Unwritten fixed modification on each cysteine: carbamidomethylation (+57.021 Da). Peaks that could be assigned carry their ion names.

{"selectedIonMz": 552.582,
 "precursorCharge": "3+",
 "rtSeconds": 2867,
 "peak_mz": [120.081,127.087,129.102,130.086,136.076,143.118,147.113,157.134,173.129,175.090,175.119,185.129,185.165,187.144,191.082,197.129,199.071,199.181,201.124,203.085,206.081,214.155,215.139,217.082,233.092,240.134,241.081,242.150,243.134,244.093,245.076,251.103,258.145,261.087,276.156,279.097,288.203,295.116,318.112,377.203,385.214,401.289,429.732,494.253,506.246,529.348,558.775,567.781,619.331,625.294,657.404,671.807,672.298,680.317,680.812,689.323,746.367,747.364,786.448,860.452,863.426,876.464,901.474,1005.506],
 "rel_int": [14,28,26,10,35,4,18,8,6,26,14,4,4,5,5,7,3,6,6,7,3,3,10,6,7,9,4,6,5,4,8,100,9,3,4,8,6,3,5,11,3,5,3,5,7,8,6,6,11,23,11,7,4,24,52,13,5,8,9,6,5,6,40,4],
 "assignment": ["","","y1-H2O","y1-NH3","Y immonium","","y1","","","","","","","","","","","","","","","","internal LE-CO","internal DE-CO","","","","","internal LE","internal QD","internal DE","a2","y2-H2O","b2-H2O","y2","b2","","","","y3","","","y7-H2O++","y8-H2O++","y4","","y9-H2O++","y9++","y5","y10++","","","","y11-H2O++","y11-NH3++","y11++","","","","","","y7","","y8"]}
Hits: {"DYQDEEEKLETEK": "99%"}
Mods: none
Monoisotopic mass: 1654.7210 Da
Intensity explained: 58%
Bonds covered: 10 of 12
Source protein: Heat shock protein 70 (GL50803_0017432, A8BD15)
Species: Giardia intestinalis
Measured neutral mass: 1654.724 Da
Order not fixed by the main ion series: D1-Y2, E7-K8

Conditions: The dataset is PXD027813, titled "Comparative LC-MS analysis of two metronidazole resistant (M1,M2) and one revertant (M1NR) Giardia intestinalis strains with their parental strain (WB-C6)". Organism of origin: Giardia lamblia ATCC 50803. Proteolysis was carried out with trypsin. Peptides were fragmented with HCD and the spectra were recorded on Q Exactive Plus.